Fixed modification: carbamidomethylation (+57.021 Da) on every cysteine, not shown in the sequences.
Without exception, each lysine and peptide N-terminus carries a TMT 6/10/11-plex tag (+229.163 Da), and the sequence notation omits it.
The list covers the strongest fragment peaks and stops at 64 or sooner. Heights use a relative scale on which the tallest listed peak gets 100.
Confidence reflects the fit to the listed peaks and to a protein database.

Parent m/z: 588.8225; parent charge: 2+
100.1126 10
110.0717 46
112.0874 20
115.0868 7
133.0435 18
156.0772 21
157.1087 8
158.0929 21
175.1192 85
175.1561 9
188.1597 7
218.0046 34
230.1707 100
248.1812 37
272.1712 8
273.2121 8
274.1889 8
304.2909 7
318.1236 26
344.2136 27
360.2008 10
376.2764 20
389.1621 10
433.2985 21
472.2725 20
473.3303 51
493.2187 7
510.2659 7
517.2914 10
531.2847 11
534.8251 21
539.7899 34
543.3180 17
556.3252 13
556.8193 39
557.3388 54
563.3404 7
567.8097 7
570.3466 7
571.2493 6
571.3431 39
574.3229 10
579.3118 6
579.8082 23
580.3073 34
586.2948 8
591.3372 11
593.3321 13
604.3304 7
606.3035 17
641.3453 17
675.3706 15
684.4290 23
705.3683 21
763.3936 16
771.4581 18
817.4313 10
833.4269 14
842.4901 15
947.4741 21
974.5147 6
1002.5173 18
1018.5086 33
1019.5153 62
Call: NQVISACR, probability 99%
Calculated monoisotopic mass: 1175.6284 Da
Precursor mass error: +1.8 ppm
Explained intensity: 42%
Bonds covered: 7 of 7
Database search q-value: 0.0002
Protein: BBSome complex member BBS2 (Bbs2, Q99MH9)
Residues: 692-699
Residues whose order the peaks leave open: none
Peak identities: [(230.1707, "intact tag"), (175.1192, "y(1)"), (571.3431, "b(3)"), (580.3073, "prec-NH3(2+)"), (344.2136, "b(1)"), (318.1236, "y(2)-NH3"), (684.4290, "b(4)"), (579.8082, "prec-H2O(2+)"), (705.3683, "y(6)"), (158.0929, "y(1)-NH3"), (112.0874, "imm R-NH3"), (472.2725, "b(2)"), (1002.5173, "b(7)"), (771.4581, "b(5)"), (133.0435, "imm C(cam)"), (606.3035, "y(5)"), (842.4901, "b(6)"), (833.4269, "y(7)"), (389.1621, "y(3)-NH3"), (157.1087, "y(1)-H2O"), (493.2187, "y(4)")]

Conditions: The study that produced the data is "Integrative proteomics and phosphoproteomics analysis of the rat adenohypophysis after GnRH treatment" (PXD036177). In terms of species, the sample is from Rattus norvegicus. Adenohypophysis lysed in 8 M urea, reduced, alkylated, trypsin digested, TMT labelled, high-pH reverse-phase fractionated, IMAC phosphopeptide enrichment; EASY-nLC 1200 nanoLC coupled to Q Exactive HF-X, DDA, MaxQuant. enzyme=trypsin. Precursors were fragmented using HCD.